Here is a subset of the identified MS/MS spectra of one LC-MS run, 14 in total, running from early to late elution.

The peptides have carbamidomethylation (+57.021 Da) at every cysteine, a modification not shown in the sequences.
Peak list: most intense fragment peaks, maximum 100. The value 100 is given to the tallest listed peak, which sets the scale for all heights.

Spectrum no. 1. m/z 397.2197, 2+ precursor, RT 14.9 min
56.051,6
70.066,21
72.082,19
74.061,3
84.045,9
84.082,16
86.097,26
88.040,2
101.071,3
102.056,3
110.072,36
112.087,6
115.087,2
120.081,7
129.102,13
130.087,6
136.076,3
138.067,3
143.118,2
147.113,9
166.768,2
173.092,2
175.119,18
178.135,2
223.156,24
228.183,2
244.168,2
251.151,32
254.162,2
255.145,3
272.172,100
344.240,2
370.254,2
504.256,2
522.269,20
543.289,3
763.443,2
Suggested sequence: HLGVDPR (very likely)
From protein: peptidoglycan glycosyltransferase (Pden_2033, A1B3N1) | Residues: 145-151 | Organism: Paracoccus denitrificans | Neutral mass: 792.425 Da
Interpreted peaks:
175.12  y1
272.17  y2
543.29  y5
251.15  b2
522.27  b5
254.16  y2-18
255.15  y2-17
504.26  b5-18
223.16  a2
70.07  immonium P
72.08  immonium V
86.10  immonium L/I
88.04  immonium D
110.07  immonium H
112.09  immonium R-17

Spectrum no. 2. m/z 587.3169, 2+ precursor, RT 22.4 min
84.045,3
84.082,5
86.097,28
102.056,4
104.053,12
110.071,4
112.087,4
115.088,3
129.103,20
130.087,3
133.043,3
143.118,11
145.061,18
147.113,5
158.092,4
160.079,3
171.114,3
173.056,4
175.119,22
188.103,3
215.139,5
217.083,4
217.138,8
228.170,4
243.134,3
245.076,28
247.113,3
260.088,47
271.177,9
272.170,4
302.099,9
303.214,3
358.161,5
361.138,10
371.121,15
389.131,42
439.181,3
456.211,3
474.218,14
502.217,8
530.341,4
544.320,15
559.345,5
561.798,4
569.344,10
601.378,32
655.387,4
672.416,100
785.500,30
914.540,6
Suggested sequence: SGDEIAANLRK (near certain)
From protein: DSBA oxidoreductase (Pden_2095, A1B3U3) | Residues: 139-149 | Organism: Paracoccus denitrificans | Neutral mass: 1172.619 Da
Interpreted peaks:
147.11  y1
303.21  y2
530.34  y4
601.38  y5
672.42  y6
785.50  y7
914.54  y8
145.06  b2
260.09  b3
389.13  b4
502.22  b5
129.10  y1-18
130.09  y1-17
655.39  y6-17
371.12  b4-18
361.14  a4
474.22  a5
173.06  internal GD
215.14  internal EI-28
217.08  internal DE-28
243.13  internal EI
245.08  internal DE
302.10  internal GDE
358.16  internal DEI
84.05  immonium E-18
84.08  immonium K-17
86.10  immonium L/I
102.06  immonium E
112.09  immonium R-17

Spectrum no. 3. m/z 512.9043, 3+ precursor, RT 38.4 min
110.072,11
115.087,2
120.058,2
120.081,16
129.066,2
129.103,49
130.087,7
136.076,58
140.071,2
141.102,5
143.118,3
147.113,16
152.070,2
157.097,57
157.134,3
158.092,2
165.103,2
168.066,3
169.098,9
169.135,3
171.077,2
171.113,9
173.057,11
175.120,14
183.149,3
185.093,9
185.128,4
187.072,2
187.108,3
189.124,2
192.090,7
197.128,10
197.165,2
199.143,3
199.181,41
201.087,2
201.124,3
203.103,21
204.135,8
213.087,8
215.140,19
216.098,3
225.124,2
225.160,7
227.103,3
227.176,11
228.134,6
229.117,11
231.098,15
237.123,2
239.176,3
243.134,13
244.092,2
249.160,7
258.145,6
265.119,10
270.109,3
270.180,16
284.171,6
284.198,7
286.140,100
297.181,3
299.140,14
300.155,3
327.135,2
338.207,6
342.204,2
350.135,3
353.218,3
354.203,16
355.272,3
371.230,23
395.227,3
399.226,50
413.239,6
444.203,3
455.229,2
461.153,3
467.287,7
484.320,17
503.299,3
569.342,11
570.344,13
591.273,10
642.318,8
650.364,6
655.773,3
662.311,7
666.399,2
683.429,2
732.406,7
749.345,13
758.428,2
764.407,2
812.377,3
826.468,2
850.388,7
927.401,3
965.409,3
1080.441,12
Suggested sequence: LLTEDDTSAFCHK (near certain)
From protein: DUF1737 domain-containing protein (Pden_0565, A1AZI3) | Residues: 7-19 | Organism: Paracoccus denitrificans | Neutral mass: 1535.691 Da
Interpreted peaks:
147.11  y1
284.17  y2
444.20  y3
591.27  y4
662.31  y5
749.35  y6
850.39  y7
965.41  y8
1080.44  y9
655.77  y11^2+
227.18  b2
129.10  y1-18
130.09  y1-17
199.18  a2
110.07  immonium H
120.08  immonium F

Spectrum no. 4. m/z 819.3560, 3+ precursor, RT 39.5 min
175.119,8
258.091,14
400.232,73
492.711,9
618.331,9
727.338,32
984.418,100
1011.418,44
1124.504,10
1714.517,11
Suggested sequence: SLNHDNDSGAIGAGYPCPDDPAGR (very likely)
From protein: Rhamnosyl transferase (Pden_0752, A1B020) | Residues: 225-248 | Organism: Paracoccus denitrificans | Neutral mass: 2455.046 Da
Interpreted peaks:
175.12  y1
400.23  y4
727.34  y7
984.42  y9
492.71  y9^2+
1011.42  b10
1124.50  b11
258.09  internal PC

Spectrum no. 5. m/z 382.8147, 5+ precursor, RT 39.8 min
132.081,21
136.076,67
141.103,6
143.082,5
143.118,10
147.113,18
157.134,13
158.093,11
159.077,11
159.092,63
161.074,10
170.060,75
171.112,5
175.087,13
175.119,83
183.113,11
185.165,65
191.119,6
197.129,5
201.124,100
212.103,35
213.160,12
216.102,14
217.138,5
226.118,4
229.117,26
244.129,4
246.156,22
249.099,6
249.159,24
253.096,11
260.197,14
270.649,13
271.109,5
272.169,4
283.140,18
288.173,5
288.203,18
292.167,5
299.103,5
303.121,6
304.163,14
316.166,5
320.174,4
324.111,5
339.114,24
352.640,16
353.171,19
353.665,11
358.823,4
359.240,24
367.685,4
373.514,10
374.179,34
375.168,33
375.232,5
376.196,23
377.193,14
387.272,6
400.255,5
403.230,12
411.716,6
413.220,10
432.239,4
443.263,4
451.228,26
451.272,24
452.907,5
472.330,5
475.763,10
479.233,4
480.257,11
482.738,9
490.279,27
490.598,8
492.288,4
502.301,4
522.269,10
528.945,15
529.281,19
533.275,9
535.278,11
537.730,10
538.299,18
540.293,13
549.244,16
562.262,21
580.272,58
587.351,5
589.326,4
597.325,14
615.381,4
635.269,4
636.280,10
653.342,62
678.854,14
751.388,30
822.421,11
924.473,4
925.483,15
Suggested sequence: IVLDLYKDKAPNHVER (near certain)
From protein: Peptidyl-prolyl cis-trans isomerase (Pden_1916, A1B3B6) | Residues: 48-63 | Organism: Paracoccus denitrificans | Neutral mass: 1909.037 Da
Interpreted peaks:
175.12  y1
304.16  y2
403.23  y3
540.29  y4
270.65  y4^2+
751.39  y6
376.20  y6^2+
822.42  y7
411.72  y7^2+
475.76  y8^2+
533.28  y9^2+
597.33  y10^2+
678.85  y11^2+
452.91  y11^3+
490.60  y12^3+
528.95  y13^3+
213.16  b2
158.09  y1-17
367.69  y6-17^2+
185.17  a2
283.14  internal APN
443.26  internal KDKA
136.08  immonium Y
529.28  y13^3+ iso1

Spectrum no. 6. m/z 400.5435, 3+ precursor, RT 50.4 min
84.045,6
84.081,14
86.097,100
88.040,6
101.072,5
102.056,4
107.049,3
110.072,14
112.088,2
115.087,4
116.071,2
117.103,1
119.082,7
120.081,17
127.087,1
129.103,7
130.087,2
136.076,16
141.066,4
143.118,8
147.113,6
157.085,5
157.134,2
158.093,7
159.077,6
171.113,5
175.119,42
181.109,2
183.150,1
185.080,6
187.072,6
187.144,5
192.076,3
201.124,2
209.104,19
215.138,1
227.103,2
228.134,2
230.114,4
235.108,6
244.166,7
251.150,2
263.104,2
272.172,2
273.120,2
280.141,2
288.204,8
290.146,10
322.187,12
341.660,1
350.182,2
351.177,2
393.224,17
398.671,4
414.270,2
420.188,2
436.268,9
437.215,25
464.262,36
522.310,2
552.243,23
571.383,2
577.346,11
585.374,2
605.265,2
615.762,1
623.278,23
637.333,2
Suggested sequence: AHLAAIADFDR (near certain)
From protein: Glycerophosphoryl diester phosphodiesterase (Pden_2735, A1B5M5) | Residues: 182-192 | Organism: Paracoccus denitrificans | Neutral mass: 1198.609 Da
Interpreted peaks:
175.12  y1
290.15  y2
437.22  y3
552.24  y4
623.28  y5
209.10  b2
322.19  b3
393.22  b4
464.26  b5
577.35  b6
158.09  y1-17
273.12  y2-17
420.19  y3-17
605.27  y5-18
181.11  a2
436.27  a5
159.08  internal AD-28
187.07  internal AD
235.11  internal DF-28
251.15  internal HL
263.10  internal DF
86.10  immonium L/I
88.04  immonium D
110.07  immonium H
112.09  immonium R-17
120.08  immonium F

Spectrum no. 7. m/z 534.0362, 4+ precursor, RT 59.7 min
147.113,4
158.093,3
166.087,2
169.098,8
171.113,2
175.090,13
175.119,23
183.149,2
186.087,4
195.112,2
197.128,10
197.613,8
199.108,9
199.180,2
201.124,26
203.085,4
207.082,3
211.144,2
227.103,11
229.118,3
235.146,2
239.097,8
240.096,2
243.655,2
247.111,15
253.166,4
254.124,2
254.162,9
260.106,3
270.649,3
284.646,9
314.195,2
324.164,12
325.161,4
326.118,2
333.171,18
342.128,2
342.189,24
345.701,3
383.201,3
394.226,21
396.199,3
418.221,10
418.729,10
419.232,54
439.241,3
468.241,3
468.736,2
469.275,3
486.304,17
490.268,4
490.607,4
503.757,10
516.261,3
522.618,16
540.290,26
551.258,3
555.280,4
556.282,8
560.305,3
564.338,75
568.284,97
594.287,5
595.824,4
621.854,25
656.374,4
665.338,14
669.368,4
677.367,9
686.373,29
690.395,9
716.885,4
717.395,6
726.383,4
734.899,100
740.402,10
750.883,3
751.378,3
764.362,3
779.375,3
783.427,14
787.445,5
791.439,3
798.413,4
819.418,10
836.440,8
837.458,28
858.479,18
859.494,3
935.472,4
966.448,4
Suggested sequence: ANRPEPPEDLRPQFPLTR (near certain)
From protein: DNA polymerase I (polA, A1B356) | Residues: 86-103 | Organism: Paracoccus denitrificans | Neutral mass: 2132.116 Da
Interpreted peaks:
175.12  y1
486.30  y4
243.66  y4^2+
858.48  y7
564.34  y9^2+
621.85  y10^2+
686.37  y11^2+
734.90  y12^2+
490.27  y12^3+
783.43  y13^2+
522.62  y13^3+
186.09  b2
342.19  b3
439.24  b4
568.28  b5
284.65  b5^2+
665.34  b6
333.17  b6^2+
750.88  b13^2+
469.28  y4-17
677.37  y11-18^2+
726.38  y12-17^2+
325.16  b3-17
551.26  b5-17
324.16  b6-18^2+
158.09  a2
314.20  a3
540.29  a5
183.15  internal PL-28
195.11  internal PP
199.11  internal PE-28
201.12  internal DL-28
211.14  internal PL
227.10  internal PE
229.12  internal DL
254.16  internal RP
342.13  internal PED
383.20  internal RPE
490.61  y12^3+ iso1
751.38  b13^2+ iso1

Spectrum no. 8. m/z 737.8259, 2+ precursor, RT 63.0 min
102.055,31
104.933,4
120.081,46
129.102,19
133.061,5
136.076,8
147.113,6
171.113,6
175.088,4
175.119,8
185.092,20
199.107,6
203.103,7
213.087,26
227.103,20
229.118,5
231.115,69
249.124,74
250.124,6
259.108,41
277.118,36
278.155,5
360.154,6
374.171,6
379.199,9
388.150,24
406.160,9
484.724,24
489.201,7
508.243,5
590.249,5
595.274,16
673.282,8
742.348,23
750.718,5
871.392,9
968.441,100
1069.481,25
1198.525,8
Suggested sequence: EFETPEFSETMK (near certain)
From protein: Peptidoglycan-binding domain 1 protein (Pden_1240, A1B1F1) | Residues: 328-339 | Organism: Paracoccus denitrificans | Neutral mass: 1473.637 Da
Interpreted peaks:
147.11  y1
278.16  y2
379.20  y3
508.24  y4
595.27  y5
742.35  y6
871.39  y7
968.44  y8
484.72  y8^2+
1069.48  y9
1198.53  y10
277.12  b2
406.16  b3
129.10  y1-18
259.11  b2-18
388.15  b3-18
489.20  b4-18
102.06  a1
249.12  a2
171.11  internal TP-28
199.11  internal TP
227.10  internal PE
374.17  internal PEF
590.25  internal PEFSE
120.08  immonium F

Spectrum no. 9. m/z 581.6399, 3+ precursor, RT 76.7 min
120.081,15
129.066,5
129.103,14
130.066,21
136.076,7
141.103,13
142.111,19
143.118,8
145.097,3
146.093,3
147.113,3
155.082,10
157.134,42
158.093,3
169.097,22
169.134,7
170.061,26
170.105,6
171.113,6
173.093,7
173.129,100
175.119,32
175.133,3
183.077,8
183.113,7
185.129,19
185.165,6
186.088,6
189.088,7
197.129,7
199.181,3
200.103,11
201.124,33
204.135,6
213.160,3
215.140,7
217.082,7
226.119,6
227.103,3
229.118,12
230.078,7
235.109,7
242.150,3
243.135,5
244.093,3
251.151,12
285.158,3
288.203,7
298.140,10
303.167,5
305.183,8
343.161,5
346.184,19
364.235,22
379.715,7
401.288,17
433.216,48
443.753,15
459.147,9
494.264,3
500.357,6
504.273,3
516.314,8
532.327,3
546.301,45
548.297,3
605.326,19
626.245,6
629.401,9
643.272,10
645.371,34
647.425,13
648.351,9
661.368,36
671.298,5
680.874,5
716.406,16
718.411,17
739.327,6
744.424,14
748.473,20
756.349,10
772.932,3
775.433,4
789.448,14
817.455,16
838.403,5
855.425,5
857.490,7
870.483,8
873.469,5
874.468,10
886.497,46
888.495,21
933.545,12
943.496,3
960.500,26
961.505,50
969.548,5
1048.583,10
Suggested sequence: AINDNDLVATAVLSGNR (near certain)
From protein: Aconitate hydratase (Pden_4301, A1BA21) | Residues: 544-560 | Organism: Paracoccus denitrificans | Neutral mass: 1741.898 Da
Interpreted peaks:
175.12  y1
346.18  y3
433.22  y4
546.30  y5
645.37  y6
716.41  y7
817.46  y8
888.50  y9
185.13  b2
643.27  b6
756.35  b7
855.43  b8
158.09  y1-17
870.48  y9-18
969.55  y10-18
626.25  b6-17
739.33  b7-17
838.40  b8-17
157.13  a2
343.16  internal IND
459.15  internal NDND
Likely co-fragmented peptide: LHLPAEPVPAITETVR (3+, m/z 581.67): b2 251.15, b3 364.24, b5 532.33, y5 605.33, b6 661.37, y6 718.41, y7 789.45, b8 857.49, y8 886.50

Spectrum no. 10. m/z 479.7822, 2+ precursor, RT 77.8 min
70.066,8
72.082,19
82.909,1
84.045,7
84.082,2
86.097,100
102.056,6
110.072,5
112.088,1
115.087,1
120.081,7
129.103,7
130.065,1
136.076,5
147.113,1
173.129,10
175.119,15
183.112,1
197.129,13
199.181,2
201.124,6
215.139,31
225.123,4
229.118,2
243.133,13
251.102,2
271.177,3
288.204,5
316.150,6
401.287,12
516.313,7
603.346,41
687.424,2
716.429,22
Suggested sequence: ELISDILR (near certain)
From protein: Nif-specific regulatory protein (Pden_4127, A1B9J7) | Residues: 15-22 | Organism: Paracoccus denitrificans | Neutral mass: 957.550 Da
Interpreted peaks:
175.12  y1
288.20  y2
401.29  y3
516.31  y4
603.35  y5
716.43  y6
243.13  b2
271.18  y2-17
225.12  b2-18
102.06  a1
215.14  a2
173.13  internal IS-28
183.11  internal IS-18
201.12  internal IS
229.12  internal DI
316.15  internal ISD
84.05  immonium E-18
86.10  immonium L/I
112.09  immonium R-17

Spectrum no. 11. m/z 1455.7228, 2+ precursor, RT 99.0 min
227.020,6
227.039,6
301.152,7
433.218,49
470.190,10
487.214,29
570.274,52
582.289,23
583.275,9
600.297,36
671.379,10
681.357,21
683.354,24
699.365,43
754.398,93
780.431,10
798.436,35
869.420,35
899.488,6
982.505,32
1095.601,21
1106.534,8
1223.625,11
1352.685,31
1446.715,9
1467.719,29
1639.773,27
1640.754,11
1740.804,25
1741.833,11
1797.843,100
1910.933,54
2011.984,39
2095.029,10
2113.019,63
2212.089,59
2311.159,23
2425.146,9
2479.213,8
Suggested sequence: GETQALVVTTLGTGDDEQIIDALHGNSR (near certain)
From protein: Polyribonucleotide nucleotidyltransferase (pnp, A1B5P9) | Residues: 349-376 | Organism: Paracoccus denitrificans | Neutral mass: 2909.431 Da
Interpreted peaks:
433.22  y4
570.27  y5
683.35  y6
754.40  y7
869.42  y8
982.51  y9
1095.60  y10
1223.63  y11
1352.69  y12
1467.72  y13
1639.77  y15
1740.80  y16
1797.84  y17
1910.93  y18
2011.98  y19
2113.02  y20
2212.09  y21
1106.53  y21^2+
2311.16  y22
487.21  b5
600.30  b6
699.37  b7
798.44  b8
899.49  b9
2095.03  y20-18
470.19  b5-17
582.29  b6-18
583.28  b6-17
681.36  b7-18
780.43  b8-18
1446.72  p-18^2+
301.15  internal TQA

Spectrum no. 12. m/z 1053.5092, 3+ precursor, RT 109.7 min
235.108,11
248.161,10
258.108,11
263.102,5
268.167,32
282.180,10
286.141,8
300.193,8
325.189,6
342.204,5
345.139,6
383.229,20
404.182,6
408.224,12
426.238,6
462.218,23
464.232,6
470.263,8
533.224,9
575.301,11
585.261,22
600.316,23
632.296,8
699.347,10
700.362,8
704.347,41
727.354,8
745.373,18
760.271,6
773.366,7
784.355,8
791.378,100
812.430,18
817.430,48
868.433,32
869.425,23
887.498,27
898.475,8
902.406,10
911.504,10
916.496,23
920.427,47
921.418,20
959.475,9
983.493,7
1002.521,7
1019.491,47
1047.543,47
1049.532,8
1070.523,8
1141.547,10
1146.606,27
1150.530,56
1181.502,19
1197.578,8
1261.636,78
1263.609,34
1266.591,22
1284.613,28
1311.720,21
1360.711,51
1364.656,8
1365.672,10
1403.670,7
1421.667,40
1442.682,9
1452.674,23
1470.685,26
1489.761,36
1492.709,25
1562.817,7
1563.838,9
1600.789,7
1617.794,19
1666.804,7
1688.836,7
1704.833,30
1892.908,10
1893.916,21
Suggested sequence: LIDNGFHAPTMSWPVAGTLMVEPTESETK (near certain)
From protein: Glycine dehydrogenase (decarboxylating) (gcvP, A1B4J2) | Residues: 816-844 | Organism: Paracoccus denitrificans | Neutral mass: 3157.506 Da
Interpreted peaks:
248.16  y2
464.23  y4
791.38  y7
920.43  y8
1019.49  y9
1150.53  y10
1263.61  y11
1364.66  y12
1421.67  y13
1492.71  y14
1688.84  y16
342.20  b3
868.43  b8
1197.58  b11
1284.61  b12
1470.69  b13
1666.80  b15
869.43  b16^2+
1070.52  b20^2+
773.37  y7-18
902.41  y8-18
1403.67  y13-18
1266.59  b12-18
1452.67  b13-18
1442.68  a13
268.17  internal PVA
325.19  internal PVAG
426.24  internal PVAGT
Likely co-fragmented peptide: IVSTSQEVDVMVLEIDEAK (2+, m/z 1053.04): b3 300.19, y4 462.22, y5 575.30, y6 704.35, b7 745.37, y7 817.43, y8 916.50, b9 959.48, y9 1047.54, y10 1146.61, y11 1261.64, y12 1360.71, y15 1704.83, y17 1892.91

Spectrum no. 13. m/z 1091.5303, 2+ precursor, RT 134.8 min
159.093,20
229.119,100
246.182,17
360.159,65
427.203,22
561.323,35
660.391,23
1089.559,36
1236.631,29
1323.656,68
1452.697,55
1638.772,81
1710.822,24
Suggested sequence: VEMLAWESFGEGWVTDVVK (near certain)
From protein: phosphoserine transaminase (Pden_0813, A1B081) | Residues: 92-110 | Organism: Paracoccus denitrificans | Neutral mass: 2181.046 Da
Interpreted peaks:
246.18  y2
561.32  y5
660.39  y6
1089.56  y10
1236.63  y11
1323.66  y12
1452.70  y13
1638.77  y14
229.12  b2
360.16  b3
159.09  immonium W

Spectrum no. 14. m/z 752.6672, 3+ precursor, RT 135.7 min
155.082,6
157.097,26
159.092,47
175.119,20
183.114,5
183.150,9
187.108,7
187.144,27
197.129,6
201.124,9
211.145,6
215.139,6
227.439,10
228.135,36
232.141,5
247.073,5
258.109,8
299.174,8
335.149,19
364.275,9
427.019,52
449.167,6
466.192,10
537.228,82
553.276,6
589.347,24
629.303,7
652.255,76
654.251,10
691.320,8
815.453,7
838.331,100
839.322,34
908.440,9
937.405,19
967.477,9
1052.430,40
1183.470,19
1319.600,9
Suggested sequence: GVAADASGPLSFMDVWDAMCR (near certain)
From protein: Vitamin B12-dependent ribonucleotide reductase (Pden_0951, A1B0L8) | Residues: 132-152 | Organism: Paracoccus denitrificans | Neutral mass: 2254.980 Da
Interpreted peaks:
175.12  y1
335.15  y2
466.19  y3
537.23  y4
652.26  y5
838.33  y6
937.41  y7
1052.43  y8
1183.47  y9
157.10  b2
228.14  b3
299.17  b4
1319.60  b14
449.17  y3-17
155.08  internal GP
183.11  internal LS-18
183.15  internal PL-28
201.12  internal LS
211.15  internal PL
247.07  internal MD
258.11  internal AAD
159.09  immonium W

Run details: Sample organism: Paracoccus denitrificans PD1222. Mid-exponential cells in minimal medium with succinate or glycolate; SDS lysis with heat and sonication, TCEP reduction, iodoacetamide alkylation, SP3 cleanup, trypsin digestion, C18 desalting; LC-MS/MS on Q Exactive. Protease: trypsin. MS/MS acquired on Q Exactive.